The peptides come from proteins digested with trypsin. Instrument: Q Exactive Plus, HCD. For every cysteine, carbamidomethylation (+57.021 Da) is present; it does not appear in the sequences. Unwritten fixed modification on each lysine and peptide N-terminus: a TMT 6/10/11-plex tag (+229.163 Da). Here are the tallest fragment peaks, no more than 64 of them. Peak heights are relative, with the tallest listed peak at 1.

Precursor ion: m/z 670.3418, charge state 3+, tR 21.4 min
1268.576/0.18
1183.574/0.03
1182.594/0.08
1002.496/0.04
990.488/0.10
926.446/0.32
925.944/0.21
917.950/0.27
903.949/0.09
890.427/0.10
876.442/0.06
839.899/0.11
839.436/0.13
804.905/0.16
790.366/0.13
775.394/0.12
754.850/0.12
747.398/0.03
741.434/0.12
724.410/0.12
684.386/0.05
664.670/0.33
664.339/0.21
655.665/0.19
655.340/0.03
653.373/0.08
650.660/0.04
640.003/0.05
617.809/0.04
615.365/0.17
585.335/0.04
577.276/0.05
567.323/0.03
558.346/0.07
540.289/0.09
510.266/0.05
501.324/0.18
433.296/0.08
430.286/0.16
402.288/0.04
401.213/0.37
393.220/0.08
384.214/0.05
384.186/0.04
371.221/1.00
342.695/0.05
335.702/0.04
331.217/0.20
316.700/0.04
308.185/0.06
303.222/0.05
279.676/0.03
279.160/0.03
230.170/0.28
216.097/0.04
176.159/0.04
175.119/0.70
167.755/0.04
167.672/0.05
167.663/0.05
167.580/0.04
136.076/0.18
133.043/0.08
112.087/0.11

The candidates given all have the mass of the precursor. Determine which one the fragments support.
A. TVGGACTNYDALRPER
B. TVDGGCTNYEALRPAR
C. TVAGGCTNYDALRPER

Pick C, TVAGGCTNYDALRPER.

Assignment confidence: almost certain
Matched peaks:
| m/z | ion |
|---|---|
| 112.087 | Imm-R-NH3 |
| 133.043 | Imm-C(cam) |
| 136.076 | Imm-Y |
| 175.119 | y1+ |
| 216.097 | int(TN) |
| 230.170 | tag ion |
| 279.160 | y4++ |
| 303.222 | a1+ |
| 331.217 | b1+ |
| 335.702 | y5++ |
| 371.221 | y6++ |
| 384.186 | y3-NH3+ |
| 401.213 | y3+ |
| 402.288 | a2+ |
| 430.286 | b2+ |
| 501.324 | b3+ |
| 510.266 | y8++ |
| 540.289 | y4-NH3+ |
| 558.346 | b4+ |
| 615.365 | b5+ |
| 617.809 | y10++ |
| 653.373 | y5-NH3+ |
| 664.339 | prec-H2O+++ |
| 664.670 | prec-NH3+++ |
| 724.410 | y6-NH3+ |
| 741.434 | y6+ |
| 747.398 | a6+ |
| 754.850 | y13++ |
| 775.394 | b6+ |
| 790.366 | y14++ |
| 804.905 | b13++ |
| 839.436 | y7-NH3+ |
| 839.899 | y15++ |
| 876.442 | b7+ |
| 917.950 | b15++ |
| 990.488 | b8+ |
| 1002.496 | y8-NH3+ |
| 1268.576 | b10+ |